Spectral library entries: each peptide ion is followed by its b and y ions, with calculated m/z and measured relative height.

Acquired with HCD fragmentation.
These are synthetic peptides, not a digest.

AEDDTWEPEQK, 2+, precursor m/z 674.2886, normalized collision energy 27
<peaks>
(147.113,6) [y(1)]
(201.087,39) [b(2)]
(275.171,10) [y(2)]
(316.114,12) [b(3)]
(404.214,3) [y(3)]
(431.141,9) [b(4)]
(459.222,1) [y(7)++]
(501.267,100) [y(4)]
(532.189,13) [b(5)]
(630.309,26) [y(5)]
(718.268,5) [b(6)]
(816.389,30) [y(6)]
(847.310,6) [b(7)]
(917.436,16) [y(7)]
(1032.463,12) [y(8)]
(1147.490,36) [y(9)]
</peaks>

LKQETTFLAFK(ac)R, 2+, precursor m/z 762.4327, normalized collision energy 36
<peaks>
(175.119,29) [y(1)]
(242.186,33) [b(2)]
(345.224,10) [y(2)]
(370.245,31) [b(3)]
(481.271,1) [b(8)++]
(492.293,22) [y(3)]
(499.287,3) [b(4)]
(563.330,45) [y(4)]
(676.414,42) [y(5)]
(705.891,14) [y(11)++]
(823.482,46) [y(6)]
(848.451,2) [b(7)]
(924.530,57) [y(7)]
(1025.578,87) [y(8)]
(1154.620,86) [y(9)]
(1282.679,100) [y(10)]
</peaks>

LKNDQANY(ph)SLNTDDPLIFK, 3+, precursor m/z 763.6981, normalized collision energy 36
<peaks>
(147.113,31) [y(1)]
(242.186,7) [b(2)]
(294.181,53) [y(2)]
(356.229,3) [b(3)]
(407.265,24) [y(3)]
(471.256,11) [b(4)]
(514.216,14) [b(8)++]
(520.349,5) [y(4)]
(617.402,100) [y(5)]
(670.352,7) [b(6)]
(732.429,18) [y(6)]
(784.395,24) [b(7)]
(847.456,21) [y(7)]
(948.504,21) [y(8)]
(1027.424,11) [b(8)]
(1062.547,19) [y(9)]
(1114.456,14) [b(9)]
</peaks>

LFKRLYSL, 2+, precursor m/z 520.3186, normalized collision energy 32
<peaks>
(132.102,15) [y(1)]
(219.134,27) [y(2)]
(261.160,9) [b(2)]
(382.197,2) [y(3)]
(390.242,11) [y(6)++]
(411.255,6) [b(6)++]
(454.771,11) [b(7)++]
(463.777,64) [y(7)++]
(545.356,11) [b(4)]
(651.382,19) [y(5)]
(658.440,9) [b(5)]
(779.477,100) [y(6)]
(821.503,22) [b(6)]
(908.535,9) [b(7)]
(926.546,61) [y(7)]
</peaks>

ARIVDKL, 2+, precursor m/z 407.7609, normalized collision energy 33
<peaks>
(132.102,18) [y(1)]
(228.146,12) [b(2)]
(260.197,9) [y(2)]
(341.230,9) [b(3)]
(342.214,3) [b(6)++]
(375.224,3) [y(3)]
(440.298,29) [b(4)]
(474.292,2) [y(4)]
(555.325,100) [b(5)]
(587.376,1) [y(5)]
(683.420,27) [b(6)]
</peaks>

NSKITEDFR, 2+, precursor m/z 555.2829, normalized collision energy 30
<peaks>
(175.119,6) [y(1)]
(322.187,50) [y(2)]
(330.177,23) [b(3)]
(437.214,8) [y(3)]
(443.261,18) [b(4)]
(454.745,1) [y(7)++]
(498.261,9) [y(8)++]
(544.309,2) [b(5)]
(566.257,9) [y(4)]
(667.305,65) [y(5)]
(673.352,1) [b(6)]
(780.389,100) [y(6)]
(788.378,5) [b(7)]
</peaks>

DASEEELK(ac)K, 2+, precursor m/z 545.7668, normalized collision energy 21
<peaks>
(147.113,30) [y(1)]
(187.071,58) [b(2)]
(274.103,20) [b(3)]
(317.218,15) [y(2)]
(403.146,8) [b(4)]
(409.219,2) [y(6)++]
(430.302,13) [y(3)]
(452.735,80) [y(7)++]
(488.253,6) [y(8)++]
(532.189,8) [b(5)]
(559.345,26) [y(4)]
(661.231,6) [b(6)]
(688.388,58) [y(5)]
(774.315,5) [b(7)]
(817.430,39) [y(6)]
(904.462,100) [y(7)]
(944.421,19) [b(8)]
</peaks>

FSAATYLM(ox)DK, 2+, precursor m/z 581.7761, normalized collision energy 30
<peaks>
(147.113,4) [y(1)]
(235.108,54) [b(2)]
(262.140,8) [y(2)]
(306.145,23) [b(3)]
(377.182,7) [b(4)]
(393.689,6) [y(6)++]
(409.175,25) [y(3)]
(429.207,2) [y(7)++]
(478.230,1) [b(5)]
(522.259,30) [y(4)]
(685.323,47) [y(5)]
(786.370,83) [y(6)]
(857.407,70) [y(7)]
(928.444,100) [y(8)]
(1015.477,54) [y(9)]
</peaks>

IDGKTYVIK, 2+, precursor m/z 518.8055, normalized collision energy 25
<peaks>
(147.113,26) [y(1)]
(229.118,20) [b(2)]
(260.197,12) [y(2)]
(404.750,100) [y(7)++]
(414.235,2) [b(4)]
(462.263,56) [y(8)++]
(522.329,3) [y(4)]
(623.376,17) [y(5)]
(678.346,2) [b(6)]
(751.471,3) [y(6)]
(777.414,19) [b(7)]
(808.493,38) [y(7)]
(890.498,19) [b(8)]
(923.520,30) [y(8)]
</peaks>